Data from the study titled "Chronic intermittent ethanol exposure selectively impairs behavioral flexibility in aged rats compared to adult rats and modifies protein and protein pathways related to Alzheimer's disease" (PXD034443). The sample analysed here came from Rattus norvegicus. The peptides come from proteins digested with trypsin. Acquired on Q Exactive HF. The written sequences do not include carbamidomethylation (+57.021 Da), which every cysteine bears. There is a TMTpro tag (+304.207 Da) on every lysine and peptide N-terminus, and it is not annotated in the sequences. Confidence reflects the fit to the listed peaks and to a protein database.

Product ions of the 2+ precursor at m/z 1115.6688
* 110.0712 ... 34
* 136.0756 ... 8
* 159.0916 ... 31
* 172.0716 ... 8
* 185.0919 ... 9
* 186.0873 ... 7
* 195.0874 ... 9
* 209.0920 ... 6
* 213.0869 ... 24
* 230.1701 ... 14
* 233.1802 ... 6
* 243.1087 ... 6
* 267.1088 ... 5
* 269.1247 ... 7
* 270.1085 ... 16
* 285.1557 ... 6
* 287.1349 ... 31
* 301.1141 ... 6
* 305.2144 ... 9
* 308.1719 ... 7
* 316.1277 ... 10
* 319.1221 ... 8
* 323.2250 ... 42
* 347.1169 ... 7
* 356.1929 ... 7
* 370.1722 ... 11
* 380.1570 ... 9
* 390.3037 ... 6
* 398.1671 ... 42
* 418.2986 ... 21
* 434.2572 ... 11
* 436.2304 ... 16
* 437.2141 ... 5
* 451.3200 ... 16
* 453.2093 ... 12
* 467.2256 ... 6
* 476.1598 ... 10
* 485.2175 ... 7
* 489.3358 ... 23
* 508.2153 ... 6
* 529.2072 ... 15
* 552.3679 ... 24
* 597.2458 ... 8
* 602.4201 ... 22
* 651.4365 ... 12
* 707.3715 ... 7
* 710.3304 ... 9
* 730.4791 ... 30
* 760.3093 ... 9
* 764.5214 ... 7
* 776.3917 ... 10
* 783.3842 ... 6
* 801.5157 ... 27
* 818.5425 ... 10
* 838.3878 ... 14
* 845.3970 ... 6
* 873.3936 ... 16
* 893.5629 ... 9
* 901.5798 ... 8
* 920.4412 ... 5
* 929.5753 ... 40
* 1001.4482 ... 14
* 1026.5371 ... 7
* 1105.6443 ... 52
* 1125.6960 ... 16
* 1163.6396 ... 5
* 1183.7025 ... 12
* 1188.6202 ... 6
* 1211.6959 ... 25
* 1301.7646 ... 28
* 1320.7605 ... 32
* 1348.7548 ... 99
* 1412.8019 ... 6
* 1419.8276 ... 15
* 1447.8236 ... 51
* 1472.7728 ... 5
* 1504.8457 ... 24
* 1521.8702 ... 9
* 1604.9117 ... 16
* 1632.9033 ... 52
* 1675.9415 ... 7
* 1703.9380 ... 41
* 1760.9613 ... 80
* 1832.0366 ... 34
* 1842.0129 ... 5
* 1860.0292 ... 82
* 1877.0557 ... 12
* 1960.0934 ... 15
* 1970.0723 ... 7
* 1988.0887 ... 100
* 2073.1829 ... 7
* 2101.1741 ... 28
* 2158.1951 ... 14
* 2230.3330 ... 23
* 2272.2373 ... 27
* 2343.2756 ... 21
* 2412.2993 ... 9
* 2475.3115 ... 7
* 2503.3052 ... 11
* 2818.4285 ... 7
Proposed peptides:
- LALQAQPVPDELVTK, 0.99
Molecular formula: C89[13C]14H174N20[15N]4O29; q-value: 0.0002; Protein: Ankyrin 1 (Ank1, A0A8I5ZJ94); Location: 1147-1161; Measured neutral mass: 2229.323 Da; Order not fixed by the main ion series: P7-V8, P9-D10
Ions assigned: 451.3200 -> y1, 552.3679 -> y2, 651.4365 -> y3, 764.5214 -> y4, 893.5629 -> y5, 1105.6443 -> y7, 1301.7646 -> y9, 418.2986 -> b1, 489.3358 -> b2, 602.4201 -> b3, 730.4791 -> b4, 801.5157 -> b5, 929.5753 -> b6, 1125.6960 -> b8, 1412.8019 -> y10-NH3, 1320.7605 -> b10-NH3, 390.3037 -> a1, 901.5798 -> a6, 2230.3330 -> prec, 305.2144 -> tag ion